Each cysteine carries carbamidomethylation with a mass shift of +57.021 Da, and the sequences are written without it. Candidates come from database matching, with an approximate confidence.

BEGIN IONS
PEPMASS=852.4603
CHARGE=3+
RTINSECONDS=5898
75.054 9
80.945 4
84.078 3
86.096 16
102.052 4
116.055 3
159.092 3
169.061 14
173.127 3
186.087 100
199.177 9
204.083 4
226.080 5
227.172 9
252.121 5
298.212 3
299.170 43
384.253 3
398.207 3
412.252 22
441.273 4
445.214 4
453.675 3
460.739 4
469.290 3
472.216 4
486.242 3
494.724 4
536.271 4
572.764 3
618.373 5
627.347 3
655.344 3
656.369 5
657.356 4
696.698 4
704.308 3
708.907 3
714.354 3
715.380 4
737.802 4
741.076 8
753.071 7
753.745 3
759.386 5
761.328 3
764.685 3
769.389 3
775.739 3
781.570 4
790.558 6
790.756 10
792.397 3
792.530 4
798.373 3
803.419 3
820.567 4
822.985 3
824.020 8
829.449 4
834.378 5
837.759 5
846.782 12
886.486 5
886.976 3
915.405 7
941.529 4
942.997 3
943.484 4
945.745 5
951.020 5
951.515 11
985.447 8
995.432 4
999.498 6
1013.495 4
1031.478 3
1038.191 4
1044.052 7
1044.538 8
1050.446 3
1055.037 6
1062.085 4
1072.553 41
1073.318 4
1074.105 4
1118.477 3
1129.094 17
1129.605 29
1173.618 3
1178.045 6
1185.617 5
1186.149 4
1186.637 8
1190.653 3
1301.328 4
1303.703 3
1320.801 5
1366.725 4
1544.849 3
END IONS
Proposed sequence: GQIIGWENIELISDRPLETMLK (fairly confident)
Modifications: none
Chemical formula: C114H187N29O35S
Precursor error: +4.9 ppm
Cleavages seen: 9 of 21
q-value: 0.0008
Source protein: dihydropyrimidine dehydrogenase (NADP(+)) (L484_019329, W9RAZ6)
Order taken from the database: G1-Q2, E10-I12, S13-K22
Fragment annotation:
86.10 imm(L/I)
159.09 imm(W)
169.06 b2-NH3
186.09 b2
299.17 b3
412.25 b4
655.34 b6
790.76 y20³⁺
829.45 y14²⁺
846.78 precursor-NH3³⁺
886.49 y15²⁺
951.02 y16²⁺
951.52 y16²⁺ M+1
1044.05 y17²⁺
1072.55 y18²⁺
1129.09 y19²⁺
1129.61 y19²⁺ M+1
1185.62 y20²⁺
1366.73 b12
1544.85 y13

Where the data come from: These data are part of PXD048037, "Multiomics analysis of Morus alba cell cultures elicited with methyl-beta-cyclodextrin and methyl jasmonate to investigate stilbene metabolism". The sample comes from Morus alba. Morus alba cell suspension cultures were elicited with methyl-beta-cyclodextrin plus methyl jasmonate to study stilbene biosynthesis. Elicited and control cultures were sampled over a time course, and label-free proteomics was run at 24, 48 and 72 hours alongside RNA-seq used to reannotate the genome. Conditions of this sample: material: suspension culture cells; extract: total protein, phenol extraction, tryptic digest; treatment: control (unelicited); time: 24 h. Protease used: trypsin. Spectra were recorded on 6550 iFunnel Q-TOF LC/MS using CID fragmentation.